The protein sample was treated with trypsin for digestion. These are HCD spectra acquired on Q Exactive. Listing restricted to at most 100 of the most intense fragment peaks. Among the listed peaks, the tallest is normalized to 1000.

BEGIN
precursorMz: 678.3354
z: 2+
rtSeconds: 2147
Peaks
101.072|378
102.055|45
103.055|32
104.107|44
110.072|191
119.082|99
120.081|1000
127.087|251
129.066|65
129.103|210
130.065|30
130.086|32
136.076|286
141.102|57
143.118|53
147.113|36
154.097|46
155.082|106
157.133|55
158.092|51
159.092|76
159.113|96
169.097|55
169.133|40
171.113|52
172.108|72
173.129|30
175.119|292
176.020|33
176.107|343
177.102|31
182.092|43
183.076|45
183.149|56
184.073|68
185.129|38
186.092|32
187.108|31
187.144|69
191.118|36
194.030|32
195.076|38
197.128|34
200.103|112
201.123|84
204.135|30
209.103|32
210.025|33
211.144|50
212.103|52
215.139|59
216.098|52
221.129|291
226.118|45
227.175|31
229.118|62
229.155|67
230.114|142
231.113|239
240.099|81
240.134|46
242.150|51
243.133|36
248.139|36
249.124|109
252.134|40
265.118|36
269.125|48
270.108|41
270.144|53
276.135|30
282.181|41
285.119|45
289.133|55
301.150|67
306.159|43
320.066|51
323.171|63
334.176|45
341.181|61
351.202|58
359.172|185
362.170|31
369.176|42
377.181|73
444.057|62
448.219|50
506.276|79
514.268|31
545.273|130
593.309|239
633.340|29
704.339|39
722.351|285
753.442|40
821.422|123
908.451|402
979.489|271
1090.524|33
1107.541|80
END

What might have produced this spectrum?
- FTQASVESSLMR, very high, 99%

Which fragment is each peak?
imm Q 101.072
imm E 102.055
imm F 120.081
y1-NH3 158.092
internal SV-CO 159.113
internal SV-H2O 169.097
internal QA-CO 172.108
internal SL-CO 173.129
y1 175.119
internal SV 187.108
internal QA 200.103
internal SL 201.123
internal TQ-H2O 212.103
a2 221.129
internal VE 229.118
internal TQ 230.114
b2-H2O 231.113
b2 249.124
y2-NH3 289.133
internal TQA 301.150
y2 306.159
b3-H2O 359.172
b3 377.181
b4 448.219
y4 506.276
y10-H2O++ 545.273
y5 593.309
y6-H2O 704.339
y6 722.351
y7 821.422
y8 908.451
y9 979.489
y10-NH3 1090.524
y10 1107.541

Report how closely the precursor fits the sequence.
With a calculated m/z of 678.3348, the error comes to +0.8 ppm.

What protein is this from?
non-specific serine/threonine protein kinase (BOX15_Mlig034205g3, A0A267EX76), residues 3777 to 3788; the same sequence is also encoded elsewhere (other genes: 3).